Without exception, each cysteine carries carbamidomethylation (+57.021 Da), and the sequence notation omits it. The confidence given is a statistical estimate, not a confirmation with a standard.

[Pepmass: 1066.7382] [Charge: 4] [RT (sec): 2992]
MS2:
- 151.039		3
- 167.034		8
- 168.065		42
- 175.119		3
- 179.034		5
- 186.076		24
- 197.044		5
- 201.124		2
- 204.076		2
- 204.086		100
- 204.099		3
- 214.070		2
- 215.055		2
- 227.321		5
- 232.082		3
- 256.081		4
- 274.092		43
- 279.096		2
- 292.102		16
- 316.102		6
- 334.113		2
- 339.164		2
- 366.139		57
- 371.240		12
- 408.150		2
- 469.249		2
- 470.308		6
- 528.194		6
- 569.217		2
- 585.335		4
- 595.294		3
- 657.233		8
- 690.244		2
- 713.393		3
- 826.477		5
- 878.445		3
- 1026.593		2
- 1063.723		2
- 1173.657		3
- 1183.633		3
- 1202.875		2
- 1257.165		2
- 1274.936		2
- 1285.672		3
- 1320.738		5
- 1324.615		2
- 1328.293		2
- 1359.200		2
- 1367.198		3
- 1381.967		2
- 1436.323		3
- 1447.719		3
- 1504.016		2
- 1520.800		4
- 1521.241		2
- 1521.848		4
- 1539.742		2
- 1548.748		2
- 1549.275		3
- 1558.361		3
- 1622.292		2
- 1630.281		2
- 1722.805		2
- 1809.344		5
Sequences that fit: unassigned

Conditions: Experimental condition: material: plasma. Protease used: trypsin. How were the ions fragmented? By HCD.